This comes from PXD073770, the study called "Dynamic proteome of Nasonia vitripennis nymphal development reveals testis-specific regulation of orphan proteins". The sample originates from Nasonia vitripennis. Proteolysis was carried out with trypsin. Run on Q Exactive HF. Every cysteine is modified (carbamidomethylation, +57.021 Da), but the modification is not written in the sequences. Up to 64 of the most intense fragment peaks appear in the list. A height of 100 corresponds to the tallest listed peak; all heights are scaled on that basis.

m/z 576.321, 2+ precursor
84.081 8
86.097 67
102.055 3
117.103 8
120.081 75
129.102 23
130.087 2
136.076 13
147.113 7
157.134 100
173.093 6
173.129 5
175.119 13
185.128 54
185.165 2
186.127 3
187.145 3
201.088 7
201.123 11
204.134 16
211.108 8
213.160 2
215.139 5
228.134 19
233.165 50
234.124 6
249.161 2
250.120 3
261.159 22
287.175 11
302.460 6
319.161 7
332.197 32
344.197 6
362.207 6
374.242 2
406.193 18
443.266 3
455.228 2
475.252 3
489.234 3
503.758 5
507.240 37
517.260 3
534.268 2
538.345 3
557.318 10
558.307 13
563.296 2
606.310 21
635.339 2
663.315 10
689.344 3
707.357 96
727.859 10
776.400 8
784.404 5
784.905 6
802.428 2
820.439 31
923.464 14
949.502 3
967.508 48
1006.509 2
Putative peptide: AIFITVTSDGK [near certain, 99%]
PTMs: none
Bond coverage: 9 of 10
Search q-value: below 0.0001
Protein match: Apolipophorins (100120378, A0A7M7G5E8)
Neutral mass: 1150.627 Da
Marked peaks: 84.08 -> K-NH3 immonium, 86.10 -> L/I immonium, 120.08 -> F immonium, 129.10 -> y1-H2O, 130.09 -> y1-NH3, 147.11 -> y1, 157.13 -> a2, 173.13 -> internal TV-CO, 185.13 -> b2, 187.15 -> internal IT-CO, 201.12 -> internal TV, 204.13 -> y2, 215.14 -> internal IT, 233.17 -> internal IF-CO, 261.16 -> internal IF, 319.16 -> y3, 332.20 -> b3, 344.20 -> internal FIT-H2O, 362.21 -> internal FIT, 374.24 -> internal IFI, 406.19 -> y4, 475.25 -> y9-H2O^2+, 489.23 -> y5-H2O, 507.24 -> y5, 606.31 -> y6, 689.34 -> y7-H2O, 707.36 -> y7, 802.43 -> y8-H2O, 820.44 -> y8, 949.50 -> y9-H2O, 967.51 -> y9